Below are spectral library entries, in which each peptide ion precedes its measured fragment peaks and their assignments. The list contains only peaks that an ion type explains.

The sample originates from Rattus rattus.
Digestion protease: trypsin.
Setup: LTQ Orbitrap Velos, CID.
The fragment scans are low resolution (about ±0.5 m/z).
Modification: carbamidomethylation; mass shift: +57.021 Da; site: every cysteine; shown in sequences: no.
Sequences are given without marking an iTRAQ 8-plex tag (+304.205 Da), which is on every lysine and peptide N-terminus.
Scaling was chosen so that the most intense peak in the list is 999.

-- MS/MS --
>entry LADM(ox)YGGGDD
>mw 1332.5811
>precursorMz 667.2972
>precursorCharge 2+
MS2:
249.1 179 (y2)
363.2 146 (y4)
402.2 205 (y5-H2O)
418.4 966 (b1)
419.2 111 (b1 isotope)
420.2 417 (y5)
489.3 997 (b2)
565.2 146 (y6-H2O)
583.2 667 (y6)
604.4 257 (b3)
605.3 98 (b3 isotope)
712.3 243 (y7-H2O)
730.4 169 (y7)
751.5 754 (b4)
845.3 404 (y8)
914.6 999 (b5)
916.4 630 (y9)
917.3 87 (y9 isotope)
971.6 384 (b6)
1028.5 308 (b7)
1085.6 201 (b8)
Probability correct: 99%

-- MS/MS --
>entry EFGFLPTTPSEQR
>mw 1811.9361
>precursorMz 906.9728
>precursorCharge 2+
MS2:
303.2 135 (y2)
434.3 437 (b1)
435.3 60 (b1 isotope)
553.3 93 (a2)
581.3 258 (b2)
582.3 53 (b2 isotope)
599.3 63 (y5-NH3)
616.4 329 (y5)
617.3 68 (y5 isotope)
638.4 254 (b3)
639.4 54 (b3 isotope)
717.5 72 (y6)
757.5 370 (a4)
785.5 958 (b4)
786.5 315 (b4 isotope)
818.5 65 (y7)
870.6 289 (a5)
880.6 70 (b5-H2O)
915.5 999 (y8)
916.5 386 (y8 isotope)
1028.6 383 (y9)
1029.6 208 (y9 isotope)
1078.6 60 (b7-H2O)
1175.6 160 (y10)
1176.7 89 (y10 isotope)
1179.7 92 (b8-H2O)
1180.8 67 (b8-H2O isotope)
1197.6 75 (b8)
1232.6 365 (y11)
1233.6 193 (y11 isotope)
1379.7 586 (y12)
1380.7 354 (y12 isotope)
Probability correct: 99%

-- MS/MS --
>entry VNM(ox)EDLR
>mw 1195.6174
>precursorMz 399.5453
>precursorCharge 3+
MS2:
158.1 124 (y1-NH3)
175.1 105 (y1)
288.3 663 (y2)
340.3 290 (y5++)
376.4 118 (a1)
403.3 333 (y3)
404.3 999 (b1)
405.3 104 (b1 isotope)
446.5 150 (b5-H2O++)
455.3 80 (b5++)
518.3 277 (b2)
519.3 63 (b2 isotope)
532.2 512 (y4)
533.2 102 (y4 isotope)
679.4 68 (y5)
793.5 96 (y6)
Probability correct: 99%